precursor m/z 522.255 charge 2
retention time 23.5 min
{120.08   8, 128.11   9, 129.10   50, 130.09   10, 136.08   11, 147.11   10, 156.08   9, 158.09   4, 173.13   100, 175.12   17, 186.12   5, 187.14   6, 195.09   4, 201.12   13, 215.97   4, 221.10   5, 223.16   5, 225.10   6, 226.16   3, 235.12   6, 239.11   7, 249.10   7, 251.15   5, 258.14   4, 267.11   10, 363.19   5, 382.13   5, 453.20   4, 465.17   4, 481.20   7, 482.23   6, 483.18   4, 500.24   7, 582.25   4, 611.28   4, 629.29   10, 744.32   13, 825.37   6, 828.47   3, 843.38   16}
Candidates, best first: {"SIVDEHTDK": "99%"}
Mods: none
Formula: C43H70N12O18
Calculated monoisotopic mass: 1042.4931 Da
Matched intensity: 71%
Cleavages seen: 6 of 8
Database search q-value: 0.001
Neutral mass: 1042.495 Da
Order not fixed by the main ion series: S1-I2, T7-D8
Labelled peaks:
y1 147.11
y3 363.19
y4 500.24
y5 629.29
y6 744.32
y7 843.38
b2 201.12
y1-18 129.10
y1-17 130.09
y4-18 482.23
y5-18 611.28
y7-18 825.37
a2 173.13
int. HT-18 221.10
int. HT 239.11
int. EH-18 249.10
int. EH 267.11
int. DEH 382.13
int. VDEH 481.20
int. DEHT 483.18

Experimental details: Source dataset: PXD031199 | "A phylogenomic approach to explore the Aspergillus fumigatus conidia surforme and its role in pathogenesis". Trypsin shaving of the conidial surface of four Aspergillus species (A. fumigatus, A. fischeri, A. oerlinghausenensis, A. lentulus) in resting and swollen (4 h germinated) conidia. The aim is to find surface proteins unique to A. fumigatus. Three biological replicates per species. Experimental condition: material: conidial surface peptides (trypsin shaving); medium: potato dextrose agar. Enzyme: trypsin. The mass spectrometer was Q Exactive HF.